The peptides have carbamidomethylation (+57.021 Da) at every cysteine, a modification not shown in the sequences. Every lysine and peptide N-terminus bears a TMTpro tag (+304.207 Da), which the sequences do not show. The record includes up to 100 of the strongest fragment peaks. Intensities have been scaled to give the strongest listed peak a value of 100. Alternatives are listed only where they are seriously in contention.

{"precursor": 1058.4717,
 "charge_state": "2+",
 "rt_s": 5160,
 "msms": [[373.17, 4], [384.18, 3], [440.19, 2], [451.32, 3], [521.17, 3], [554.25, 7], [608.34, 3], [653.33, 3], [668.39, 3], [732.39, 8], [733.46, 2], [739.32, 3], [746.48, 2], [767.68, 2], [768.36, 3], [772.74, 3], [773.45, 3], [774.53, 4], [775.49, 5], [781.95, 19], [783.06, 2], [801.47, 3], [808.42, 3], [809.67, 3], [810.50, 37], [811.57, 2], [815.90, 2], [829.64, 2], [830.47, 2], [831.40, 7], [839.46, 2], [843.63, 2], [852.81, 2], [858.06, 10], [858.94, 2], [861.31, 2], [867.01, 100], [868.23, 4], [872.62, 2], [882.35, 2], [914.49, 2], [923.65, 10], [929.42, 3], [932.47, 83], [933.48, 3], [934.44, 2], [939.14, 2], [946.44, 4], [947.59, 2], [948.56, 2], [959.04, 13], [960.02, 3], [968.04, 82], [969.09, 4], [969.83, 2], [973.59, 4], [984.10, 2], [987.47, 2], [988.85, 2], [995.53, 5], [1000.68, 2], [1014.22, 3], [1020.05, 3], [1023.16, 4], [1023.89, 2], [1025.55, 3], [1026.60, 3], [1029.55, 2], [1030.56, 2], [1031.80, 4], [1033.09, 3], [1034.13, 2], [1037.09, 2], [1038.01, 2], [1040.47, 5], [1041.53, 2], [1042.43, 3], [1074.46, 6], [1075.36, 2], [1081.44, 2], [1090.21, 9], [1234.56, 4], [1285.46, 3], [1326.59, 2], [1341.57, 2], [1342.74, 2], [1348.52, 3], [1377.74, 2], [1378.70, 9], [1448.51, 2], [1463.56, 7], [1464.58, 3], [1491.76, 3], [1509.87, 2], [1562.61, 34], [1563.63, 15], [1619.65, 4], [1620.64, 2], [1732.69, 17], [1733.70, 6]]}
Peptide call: TDFYDQCNDVGLMAY, probability 90%
PTMs: only the fixed ones
Calculated mass: 2114.9250 Da
Precursor error: +1.8 ppm
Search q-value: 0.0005
From protein: COP9 signalosome complex subunit 6 (COPS6, Q7L5N1)
Position in protein: 277-291
Species: Homo sapiens
Precursor neutral mass: 2114.929 Da
Order not fixed by the main ion series: T1-D2, M13-Y15
Peak labels: 384.18 = y3 +MAY, 554.25 = y5 +GL, 653.33 = y6 +V, 768.36 = y7 +D, 1042.43 = y9 +CN, 1285.46 = y11 +DQ, 521.17 = b2 +TD, 668.39 = b3 +F, 831.40 = b4 +Y, 946.44 = b5 +D, 1074.46 = b6 +Q, 1234.56 = b7 +C, 1348.52 = b8 +N, 1463.56 = b9 +D, 1562.61 = b10 +V, 1619.65 = b11 +G, 1732.69 = b12 +L, 947.59 = b5 iso1, 1075.36 = b6 iso1, 1464.58 = b9 iso1, 1563.63 = b10 iso1, 1620.64 = b11 iso1, 1733.70 = b12 iso1

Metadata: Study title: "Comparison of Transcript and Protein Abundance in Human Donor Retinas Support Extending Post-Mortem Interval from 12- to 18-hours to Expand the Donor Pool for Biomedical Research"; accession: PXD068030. The sample originates from Homo sapiens. Sample conditions: material: retina (macular punch inferior to fovea); mixed in multiplex: post-mortem interval 12 h and 18 h, 7 donors; fraction: high pH fraction 21% acetonitrile. enzyme=trypsin. Instrument and fragmentation method: Orbitrap Eclipse, CID. The fragment scans are low resolution (about ±0.5 m/z).